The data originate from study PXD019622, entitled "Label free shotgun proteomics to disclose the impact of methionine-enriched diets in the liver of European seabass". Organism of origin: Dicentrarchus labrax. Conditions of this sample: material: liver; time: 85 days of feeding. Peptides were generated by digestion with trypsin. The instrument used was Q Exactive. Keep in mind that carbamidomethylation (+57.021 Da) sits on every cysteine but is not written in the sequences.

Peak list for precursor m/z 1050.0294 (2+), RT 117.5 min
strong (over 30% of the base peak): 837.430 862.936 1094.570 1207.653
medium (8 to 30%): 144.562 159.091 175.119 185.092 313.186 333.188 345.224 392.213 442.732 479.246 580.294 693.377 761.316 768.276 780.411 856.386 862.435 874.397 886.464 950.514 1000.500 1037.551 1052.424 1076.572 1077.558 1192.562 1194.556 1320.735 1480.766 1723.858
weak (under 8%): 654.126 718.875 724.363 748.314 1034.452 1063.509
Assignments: y4 (392.21) | y5 (479.25) | y6 (580.29) | y7 (693.38) | y8 (780.41) | y9 (837.43) | y10 (950.51) | y11 (1037.55) | y12 (1094.57) | y13 (1207.65) | y14 (1320.74) | y15 (1480.77) | b7-18 (761.32) | b8-18 (874.40)
Best hit: LSTTSECLLGSLGSLTSSTGK (prob. 0.99)
Calculated mass: 2098.0464 Da; Precursor mass error: -1.0 ppm; Backbone bonds with an ion: 12 of 20; From protein: Protein phosphatase 1 regulatory subunit 21 (ppp1r21, A0A8C4EMT4); Protein positions: 463-483; Order not shown by the fragments: L1-E6, S18-K21